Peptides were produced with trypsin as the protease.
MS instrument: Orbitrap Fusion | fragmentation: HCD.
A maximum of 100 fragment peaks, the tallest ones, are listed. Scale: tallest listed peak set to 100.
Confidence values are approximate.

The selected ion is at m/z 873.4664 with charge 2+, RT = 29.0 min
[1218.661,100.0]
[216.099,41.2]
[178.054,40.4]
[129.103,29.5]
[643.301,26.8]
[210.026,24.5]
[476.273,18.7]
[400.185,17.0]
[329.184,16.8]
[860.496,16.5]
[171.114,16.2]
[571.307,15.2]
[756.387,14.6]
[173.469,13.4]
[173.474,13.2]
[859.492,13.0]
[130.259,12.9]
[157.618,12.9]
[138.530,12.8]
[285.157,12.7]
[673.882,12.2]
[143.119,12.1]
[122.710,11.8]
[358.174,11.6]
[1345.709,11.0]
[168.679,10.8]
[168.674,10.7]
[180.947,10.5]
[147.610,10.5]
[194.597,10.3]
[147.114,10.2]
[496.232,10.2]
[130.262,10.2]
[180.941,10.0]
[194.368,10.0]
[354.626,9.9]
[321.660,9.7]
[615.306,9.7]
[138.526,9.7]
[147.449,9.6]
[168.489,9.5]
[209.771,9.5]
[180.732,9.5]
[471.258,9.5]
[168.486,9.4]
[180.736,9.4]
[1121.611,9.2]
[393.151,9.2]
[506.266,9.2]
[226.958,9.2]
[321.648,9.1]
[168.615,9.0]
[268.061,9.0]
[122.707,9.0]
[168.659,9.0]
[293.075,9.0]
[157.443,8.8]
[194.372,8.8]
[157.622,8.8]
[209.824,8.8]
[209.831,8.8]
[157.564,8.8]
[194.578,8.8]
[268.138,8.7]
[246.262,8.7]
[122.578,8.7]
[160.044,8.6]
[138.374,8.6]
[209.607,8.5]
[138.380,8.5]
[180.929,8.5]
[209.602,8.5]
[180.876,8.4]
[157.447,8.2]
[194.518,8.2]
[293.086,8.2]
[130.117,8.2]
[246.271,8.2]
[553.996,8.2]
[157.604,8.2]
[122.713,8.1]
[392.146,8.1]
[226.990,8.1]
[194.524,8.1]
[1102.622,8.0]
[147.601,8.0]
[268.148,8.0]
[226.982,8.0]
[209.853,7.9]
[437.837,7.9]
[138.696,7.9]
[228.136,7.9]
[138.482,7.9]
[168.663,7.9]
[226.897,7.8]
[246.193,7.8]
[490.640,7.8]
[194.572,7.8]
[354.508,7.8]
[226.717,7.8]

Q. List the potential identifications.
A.
  AVNDKPAFANLVEMVK (prob. 0.99)

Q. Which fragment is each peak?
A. 1218.661 [y11], 129.103 [y1-H2O], 400.185 [b4], 171.114 [b2], 571.307 [b11^2], 285.157 [b3], 673.882 [y12^2], 143.119 [a2], 147.114 [y1], 1121.611 [y10], 506.266 [y4]

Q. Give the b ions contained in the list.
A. b2, b3, b4 and b11.

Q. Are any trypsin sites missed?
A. Zero.

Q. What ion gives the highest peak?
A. It is y11 at m/z 1218.661: the last 11 residues (PAFANLVEMVK), charge 1+.